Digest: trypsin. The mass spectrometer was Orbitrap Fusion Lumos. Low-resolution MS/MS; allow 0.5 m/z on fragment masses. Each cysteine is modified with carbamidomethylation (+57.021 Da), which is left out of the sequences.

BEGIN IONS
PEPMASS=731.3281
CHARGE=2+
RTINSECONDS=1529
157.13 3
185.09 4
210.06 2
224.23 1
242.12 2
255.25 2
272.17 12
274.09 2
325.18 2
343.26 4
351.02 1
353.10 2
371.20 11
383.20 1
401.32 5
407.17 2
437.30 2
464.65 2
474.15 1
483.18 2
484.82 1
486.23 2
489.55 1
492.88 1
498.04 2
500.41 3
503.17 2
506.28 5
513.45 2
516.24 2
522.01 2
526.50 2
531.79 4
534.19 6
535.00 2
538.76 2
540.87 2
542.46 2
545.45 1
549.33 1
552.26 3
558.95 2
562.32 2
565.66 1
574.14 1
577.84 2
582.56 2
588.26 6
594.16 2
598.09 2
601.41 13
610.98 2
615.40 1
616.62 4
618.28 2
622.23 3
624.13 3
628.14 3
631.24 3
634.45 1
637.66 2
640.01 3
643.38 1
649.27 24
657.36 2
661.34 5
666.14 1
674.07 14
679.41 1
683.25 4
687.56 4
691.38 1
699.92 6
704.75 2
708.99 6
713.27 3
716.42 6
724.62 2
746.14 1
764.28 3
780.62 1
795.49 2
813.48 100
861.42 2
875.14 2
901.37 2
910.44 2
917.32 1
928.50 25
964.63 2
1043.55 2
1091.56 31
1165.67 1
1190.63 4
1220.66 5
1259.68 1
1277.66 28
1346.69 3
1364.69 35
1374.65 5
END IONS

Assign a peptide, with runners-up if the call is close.
PSGEYDPDTVEPR
Match confidence: 0.99

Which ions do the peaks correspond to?
272.17	y2
401.32	y3
500.41	y4
601.41	y5
716.42	y6
813.48	y7
928.50	y8
1091.56	y9
1220.66	y10
1277.66	y11
1364.69	y12
185.09	b2
242.12	b3
371.20	b4
534.19	b5
649.27	b6
861.42	b8
1190.63	b11
1346.69	y12-H2O
674.07	y12-H2O(2+)
516.24	b5-H2O
631.24	b6-H2O
343.26	a4
506.28	a5
535.00	b5 13C

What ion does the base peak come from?
m/z 813.48 is labelled y7, which refers to the last 7 residues (PDTVEPR), charge 1+.